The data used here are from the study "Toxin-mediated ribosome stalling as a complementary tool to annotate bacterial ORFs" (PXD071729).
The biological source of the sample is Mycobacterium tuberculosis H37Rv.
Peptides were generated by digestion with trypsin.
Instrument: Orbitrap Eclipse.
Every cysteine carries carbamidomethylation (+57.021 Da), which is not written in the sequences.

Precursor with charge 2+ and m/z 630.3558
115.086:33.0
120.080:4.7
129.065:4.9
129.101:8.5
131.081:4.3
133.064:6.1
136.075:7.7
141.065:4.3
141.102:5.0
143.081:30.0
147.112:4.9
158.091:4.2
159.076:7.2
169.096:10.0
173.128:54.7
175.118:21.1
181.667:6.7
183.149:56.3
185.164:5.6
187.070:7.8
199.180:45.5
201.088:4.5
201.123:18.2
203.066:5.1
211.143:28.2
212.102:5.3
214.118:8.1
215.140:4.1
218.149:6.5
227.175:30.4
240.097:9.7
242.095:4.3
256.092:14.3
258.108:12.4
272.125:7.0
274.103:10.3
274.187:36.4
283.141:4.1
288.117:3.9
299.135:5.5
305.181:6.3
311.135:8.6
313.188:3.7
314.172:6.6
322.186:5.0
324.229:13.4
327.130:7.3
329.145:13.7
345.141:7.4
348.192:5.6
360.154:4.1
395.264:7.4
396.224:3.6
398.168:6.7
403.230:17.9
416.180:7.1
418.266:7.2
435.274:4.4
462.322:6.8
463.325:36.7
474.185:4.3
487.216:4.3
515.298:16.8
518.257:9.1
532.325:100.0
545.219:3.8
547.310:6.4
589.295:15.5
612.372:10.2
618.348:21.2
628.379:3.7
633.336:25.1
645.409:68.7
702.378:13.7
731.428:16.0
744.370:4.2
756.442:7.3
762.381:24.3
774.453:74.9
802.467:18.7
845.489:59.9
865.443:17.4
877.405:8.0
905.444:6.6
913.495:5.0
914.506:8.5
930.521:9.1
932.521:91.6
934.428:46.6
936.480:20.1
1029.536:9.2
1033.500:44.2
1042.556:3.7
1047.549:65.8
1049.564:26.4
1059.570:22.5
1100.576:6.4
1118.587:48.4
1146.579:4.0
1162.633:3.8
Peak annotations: 147.11 y1 +K | 218.15 y2 +A | 403.23 y4 +GQ | 518.26 y5 +D | 589.30 y6 +A | 702.38 y7 +L | 865.44 y8 +Y | 936.48 y9 +A | 1049.56 y10 +L | 211.14 b2 +PI | 324.23 b3 +L | 395.26 b4 +A | 914.51 b9 | 1042.56 b10 +Q | 129.10 y1-H2O | 201.12 y2-NH3 | 183.15 a2 | 136.08 imm Y
Proposed sequence: PILAYLADGQAK (prob. 0.99)
Elemental formula: C58H94N14O17; Calculated mass: 1258.6921 Da; Error: +3.9 ppm; Bonds covered: 10 of 11; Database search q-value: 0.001; From protein: Probable restriction system protein Mrr (mrr, I6Y9K2); Residues: 12-23